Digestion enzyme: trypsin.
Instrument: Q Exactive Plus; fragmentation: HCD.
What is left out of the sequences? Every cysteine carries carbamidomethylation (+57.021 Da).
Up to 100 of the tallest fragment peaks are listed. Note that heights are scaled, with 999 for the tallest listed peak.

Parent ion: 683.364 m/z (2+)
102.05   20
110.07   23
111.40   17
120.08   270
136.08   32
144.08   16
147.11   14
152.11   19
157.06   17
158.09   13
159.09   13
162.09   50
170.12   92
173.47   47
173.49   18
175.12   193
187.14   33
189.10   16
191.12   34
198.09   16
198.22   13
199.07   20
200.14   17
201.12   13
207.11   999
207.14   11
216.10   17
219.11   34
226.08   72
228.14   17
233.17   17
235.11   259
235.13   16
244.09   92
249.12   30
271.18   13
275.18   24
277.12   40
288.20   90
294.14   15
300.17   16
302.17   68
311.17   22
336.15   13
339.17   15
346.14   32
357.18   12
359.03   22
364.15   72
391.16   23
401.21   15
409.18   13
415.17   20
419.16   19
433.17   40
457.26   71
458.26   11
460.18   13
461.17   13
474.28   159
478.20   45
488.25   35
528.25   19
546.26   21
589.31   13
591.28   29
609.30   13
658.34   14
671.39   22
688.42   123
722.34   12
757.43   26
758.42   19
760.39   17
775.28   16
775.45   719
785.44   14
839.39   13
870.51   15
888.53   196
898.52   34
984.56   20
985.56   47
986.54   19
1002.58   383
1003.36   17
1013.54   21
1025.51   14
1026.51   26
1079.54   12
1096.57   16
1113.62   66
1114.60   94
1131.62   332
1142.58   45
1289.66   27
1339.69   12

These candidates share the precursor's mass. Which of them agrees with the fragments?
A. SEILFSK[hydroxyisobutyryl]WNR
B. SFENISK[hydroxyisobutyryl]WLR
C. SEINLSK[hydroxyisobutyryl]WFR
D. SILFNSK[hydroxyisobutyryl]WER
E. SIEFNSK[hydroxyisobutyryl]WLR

Answer: B, SFENISK[hydroxyisobutyryl]WLR. Matched b and y ions per candidate: 1 for A, 12 for B, 1 for C, 2 for D and 7 for E.

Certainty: probable, 90%
What each peak is: a2 (207.11); y5 (775.45); y7 (1002.58); y8 (1131.62); immonium F (120.08); b2 (235.11); y6 (888.53); y1 (175.12); y3 (474.28); y4 (688.42); internal EN (244.09); y2 (288.20); internal EN-H2O (226.08); b3 (364.15); y3-NH3 (457.26); internal SK[hydroxyisobutyryl] (302.17); y8-H2O (1113.62); y7-NH3 (985.56); b4 (478.20); internal FE (277.12); internal SK[hydroxyisobutyryl]W (488.25); b3-H2O (346.14); internal FE-CO (249.12); b5 (591.28); y5-H2O (757.43); internal FEN (391.16); y4-NH3 (671.39); y7-H2O (984.56); immonium E (102.05); y5-NH3 (758.42); internal NI-CO (200.14); internal EN-CO (216.10); internal NI (228.14); internal WL (300.17); b4-NH3 (461.17); y2-NH3 (271.18); y1-NH3 (158.09); a3 (336.15); immonium W (159.09); b4-H2O (460.18); internal IS (201.12); internal ENI (357.18)